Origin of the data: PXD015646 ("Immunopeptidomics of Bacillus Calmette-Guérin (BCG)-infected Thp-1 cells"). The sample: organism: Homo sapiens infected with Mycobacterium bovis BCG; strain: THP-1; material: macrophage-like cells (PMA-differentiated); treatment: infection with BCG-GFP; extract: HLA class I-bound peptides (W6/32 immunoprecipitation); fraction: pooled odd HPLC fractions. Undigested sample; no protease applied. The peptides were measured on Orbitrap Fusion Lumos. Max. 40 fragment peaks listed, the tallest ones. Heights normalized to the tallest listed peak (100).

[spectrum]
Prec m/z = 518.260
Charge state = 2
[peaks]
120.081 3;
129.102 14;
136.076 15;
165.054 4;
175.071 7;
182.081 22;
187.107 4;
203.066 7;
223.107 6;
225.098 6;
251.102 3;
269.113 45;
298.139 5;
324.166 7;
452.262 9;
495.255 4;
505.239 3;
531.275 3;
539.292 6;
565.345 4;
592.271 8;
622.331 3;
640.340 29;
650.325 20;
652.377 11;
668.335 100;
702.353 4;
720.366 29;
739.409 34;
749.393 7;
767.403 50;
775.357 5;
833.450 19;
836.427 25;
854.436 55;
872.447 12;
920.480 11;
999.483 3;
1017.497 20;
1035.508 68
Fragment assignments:
m/z 182.081: y(1)
m/z 269.113: y(2)
m/z 505.239: y(4)
m/z 592.271: y(5)
m/z 720.366: y(6)
m/z 833.450: y(7)
m/z 920.480: y(8)
m/z 203.066: b(2)
m/z 531.275: b(5)
m/z 668.335: b(6)
m/z 767.403: b(7)
m/z 854.436: b(8)
m/z 251.102: y(2)-H2O
m/z 702.353: y(6)-H2O
m/z 298.139: b(3)-H2O
m/z 650.325: b(6)-H2O
m/z 749.393: b(7)-H2O
m/z 836.427: b(8)-H2O
m/z 175.071: a(2)
m/z 640.340: a(6)
m/z 739.409: a(7)
m/z 1035.508: p
m/z 187.107: int(VS)
m/z 225.098: int(SH)
m/z 324.166: int(SHV)
m/z 452.262: int(KSHV)
m/z 136.076: imm Y
Sequences that fit:
  DSIKSHVSY [0.99]
Molecular formula: C45H70N12O16
Bonds covered: 8 of 8
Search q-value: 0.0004
Observed mass: 1034.505 Da